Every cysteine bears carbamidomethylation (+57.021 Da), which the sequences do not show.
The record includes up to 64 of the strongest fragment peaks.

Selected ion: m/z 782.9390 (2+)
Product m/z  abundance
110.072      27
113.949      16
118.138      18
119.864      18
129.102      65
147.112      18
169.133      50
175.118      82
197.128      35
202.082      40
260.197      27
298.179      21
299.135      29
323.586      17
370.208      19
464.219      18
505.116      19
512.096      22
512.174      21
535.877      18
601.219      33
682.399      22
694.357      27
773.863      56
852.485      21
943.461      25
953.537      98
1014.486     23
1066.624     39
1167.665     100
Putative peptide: SNPVTITEAAALHIK
Probability: 0.99
Precursor mass error: +0.9 ppm | Backbone bonds with an ion: 8 of 14 | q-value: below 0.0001 | From protein: Chaperone involved in Fe-S cluster assembly (BATR1942_13900, A0ABN3ZGW6) | Measured neutral mass: 1563.863 Da | Order taken from the database: S1-N2, E8-H13
Assignments:
| m/z | ion |
|---|---|
| 110.072 | H immonium |
| 129.102 | y1-H2O |
| 147.112 | y1 |
| 169.133 | internal PV-CO |
| 197.128 | internal PV |
| 202.082 | b2 |
| 260.197 | y2 |
| 299.135 | b3 |
| 682.399 | y13 2+ |
| 852.485 | y8 |
| 953.537 | y9 |
| 1066.624 | y10 |
| 1167.665 | y11 |

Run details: The sample analysed here came from Bacillus atrophaeus ATCC 9372. Experimental condition: strain: ATCC 9372; material: spores; extract: SDS-PAGE single band, trypsin digest. Proteolysis was carried out with trypsin. Acquisition instrument: Q Exactive HF.